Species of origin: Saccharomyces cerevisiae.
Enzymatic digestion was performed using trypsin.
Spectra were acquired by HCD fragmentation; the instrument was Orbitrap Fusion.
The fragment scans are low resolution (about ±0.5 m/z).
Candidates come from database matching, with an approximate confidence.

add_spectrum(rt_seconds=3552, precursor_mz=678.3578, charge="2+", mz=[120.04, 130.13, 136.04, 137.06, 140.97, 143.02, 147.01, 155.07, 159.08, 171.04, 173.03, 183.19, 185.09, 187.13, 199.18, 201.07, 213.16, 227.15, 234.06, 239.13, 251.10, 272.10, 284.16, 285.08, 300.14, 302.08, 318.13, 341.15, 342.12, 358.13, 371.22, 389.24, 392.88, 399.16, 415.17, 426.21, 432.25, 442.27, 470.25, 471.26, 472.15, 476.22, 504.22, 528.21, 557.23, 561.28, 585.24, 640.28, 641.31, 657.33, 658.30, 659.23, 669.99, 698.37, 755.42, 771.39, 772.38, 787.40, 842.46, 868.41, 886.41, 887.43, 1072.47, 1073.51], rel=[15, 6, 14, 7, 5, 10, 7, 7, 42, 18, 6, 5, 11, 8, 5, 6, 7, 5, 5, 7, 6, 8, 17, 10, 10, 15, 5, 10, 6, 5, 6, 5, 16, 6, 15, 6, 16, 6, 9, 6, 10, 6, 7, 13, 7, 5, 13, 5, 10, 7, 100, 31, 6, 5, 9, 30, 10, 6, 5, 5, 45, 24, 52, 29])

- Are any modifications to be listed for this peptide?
  Yes. On the peptide: a heavy SILAC label on K11.

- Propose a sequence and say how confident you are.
  IGIWDIPENYK[Label:13C(6)15N(2)]
Confidence: 99%

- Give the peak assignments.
  155.07 -> y1 | 318.13 -> y2 | 432.25 -> y3 | 561.28 -> y4 | 658.30 -> y5 | 771.39 -> y6 | 886.41 -> y7 | 1072.47 -> y8 | 171.04 -> b2 | 284.16 -> b3 | 470.25 -> b4 | 585.24 -> b5 | 698.37 -> b6 | 300.14 -> y2-H2O | 415.17 -> y3-NH3 | 640.28 -> y5-H2O | 641.31 -> y5-NH3 | 868.41 -> y7-H2O | 143.02 -> a2 | 442.27 -> a4 | 557.23 -> a5 | 136.04 -> Imm-Y | 159.08 -> Imm-W | 659.23 -> y5 13C | 772.38 -> y6 13C | 887.43 -> y7 13C | 1073.51 -> y8 13C

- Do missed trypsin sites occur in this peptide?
  None were missed.

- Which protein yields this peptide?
  Coronin-like protein (CRN1, Q06440), residues 106 to 116.